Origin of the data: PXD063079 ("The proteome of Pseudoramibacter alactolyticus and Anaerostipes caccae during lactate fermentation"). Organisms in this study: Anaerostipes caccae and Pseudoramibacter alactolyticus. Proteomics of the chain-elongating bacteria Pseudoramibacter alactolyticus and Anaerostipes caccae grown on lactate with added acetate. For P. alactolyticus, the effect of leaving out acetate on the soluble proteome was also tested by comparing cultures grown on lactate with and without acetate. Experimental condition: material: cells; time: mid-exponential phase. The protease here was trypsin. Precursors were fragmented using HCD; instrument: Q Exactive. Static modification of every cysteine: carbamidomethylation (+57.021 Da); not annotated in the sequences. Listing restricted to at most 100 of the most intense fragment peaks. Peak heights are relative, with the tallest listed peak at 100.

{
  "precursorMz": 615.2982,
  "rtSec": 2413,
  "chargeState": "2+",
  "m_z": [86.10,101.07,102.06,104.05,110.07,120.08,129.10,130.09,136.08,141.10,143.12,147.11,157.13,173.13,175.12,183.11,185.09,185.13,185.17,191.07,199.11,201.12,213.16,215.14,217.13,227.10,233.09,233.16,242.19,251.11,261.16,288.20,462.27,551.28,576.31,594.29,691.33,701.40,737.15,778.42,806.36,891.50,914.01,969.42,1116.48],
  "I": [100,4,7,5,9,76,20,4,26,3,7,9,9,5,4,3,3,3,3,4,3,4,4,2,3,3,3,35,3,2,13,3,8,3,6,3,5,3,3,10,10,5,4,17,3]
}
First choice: LFYDDNPFAK
ID confidence: almost certain, 99%
Error: +4.4 ppm; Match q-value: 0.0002; Protein: Transcriptional regulator, TetR family (ANACAC_01585, B0MDE2); Position in protein: 69-78; Organism: Anaerostipes caccae; Neutral mass: 1228.582 Da
Ions assigned:
| m/z | ion |
|---|---|
| 86.10 | immonium L/I |
| 120.08 | immonium F |
| 129.10 | y1-18 |
| 130.09 | y1-17 |
| 136.08 | immonium Y |
| 147.11 | y1 |
| 201.12 | y2-17 |
| 233.16 | a2 |
| 261.16 | b2 |
| 462.27 | y4 |
| 576.31 | y5 |
| 691.33 | y6 |
| 806.36 | y7 |
| 969.42 | y8 |
| 1116.48 | y9 |